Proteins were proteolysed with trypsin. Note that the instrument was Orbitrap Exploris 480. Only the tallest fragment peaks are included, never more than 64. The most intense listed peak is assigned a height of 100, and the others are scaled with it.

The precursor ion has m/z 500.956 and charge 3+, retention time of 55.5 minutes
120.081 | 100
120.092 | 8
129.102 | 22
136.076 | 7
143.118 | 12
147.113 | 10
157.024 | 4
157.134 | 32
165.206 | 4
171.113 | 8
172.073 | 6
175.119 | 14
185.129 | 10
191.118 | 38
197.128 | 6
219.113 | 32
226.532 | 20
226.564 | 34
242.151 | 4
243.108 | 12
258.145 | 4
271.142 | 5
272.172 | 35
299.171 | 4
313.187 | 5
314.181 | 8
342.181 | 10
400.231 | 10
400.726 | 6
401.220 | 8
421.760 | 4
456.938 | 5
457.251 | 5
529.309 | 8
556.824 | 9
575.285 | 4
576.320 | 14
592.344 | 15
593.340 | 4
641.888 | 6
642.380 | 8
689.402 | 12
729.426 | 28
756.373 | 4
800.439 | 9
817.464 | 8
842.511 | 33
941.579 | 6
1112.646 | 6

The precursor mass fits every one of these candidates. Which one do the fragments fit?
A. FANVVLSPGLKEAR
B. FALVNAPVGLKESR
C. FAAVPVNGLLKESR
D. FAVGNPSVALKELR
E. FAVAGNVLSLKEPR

Option E.

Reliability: 99%
Fragment assignments: F immonium (120.081), AV-CO internal (143.118), AV internal (171.113), GN internal (172.073), y1+ (175.119), a2+ (191.118), b2+ (219.113), AVA internal (242.151), AGN internal (243.108), KE internal (258.145), GNV internal (271.142), y2+ (272.172), AVAG internal (299.171), y5-NH3++ (313.187), VAGN internal (342.181), y7++ (421.760), y4+ (529.309), y10++ (556.824), y11++ (592.344), y6+ (729.426), y7+ (842.511), y8+ (941.579), y10+ (1112.646)